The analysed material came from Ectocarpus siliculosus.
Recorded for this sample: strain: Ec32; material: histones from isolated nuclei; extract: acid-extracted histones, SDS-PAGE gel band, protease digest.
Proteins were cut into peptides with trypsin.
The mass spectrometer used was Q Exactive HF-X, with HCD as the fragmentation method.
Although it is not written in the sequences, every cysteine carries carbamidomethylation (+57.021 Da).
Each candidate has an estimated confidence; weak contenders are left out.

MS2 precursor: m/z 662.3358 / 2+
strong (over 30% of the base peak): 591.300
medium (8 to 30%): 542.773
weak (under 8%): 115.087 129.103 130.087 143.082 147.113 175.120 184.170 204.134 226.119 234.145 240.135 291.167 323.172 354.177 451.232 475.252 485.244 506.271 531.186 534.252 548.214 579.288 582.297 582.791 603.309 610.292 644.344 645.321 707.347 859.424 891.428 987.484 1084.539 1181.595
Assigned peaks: 147.113 -> y1, 204.134 -> y2, 291.167 -> y3, 475.252 -> y5, 603.309 -> y6, 859.424 -> y8, 987.484 -> y9, 1084.539 -> y10, 542.773 -> y10++, 1181.595 -> y11, 591.300 -> y11++, 143.082 -> b2, 240.135 -> b3, 129.103 -> y1-H2O, 130.087 -> y1-NH3, 485.244 -> y9-H2O++, 582.297 -> y11-H2O++, 582.791 -> y11-NH3++, 115.087 -> a2, 226.119 -> int(PQ), 323.172 -> int(PPQ), 354.177 -> int(PQQ), 451.232 -> int(PPQQ), 579.288 -> int(PPQQQ), 610.292 -> int(PQQQQ), 707.347 -> int(PPQQQQ)
Proposed sequence: AAPPQQQQPSSGK
ID confidence: secure, 99%
Also possible: none found
Mods: none | Elemental formula: C55H90N18O20 | Monoisotopic mass: 1322.6579 Da | Precursor mass error: -0.6 ppm | Explained intensity: 91% | Neutral mass: 1322.657 Da | Order not shown by the fragments: P9-S10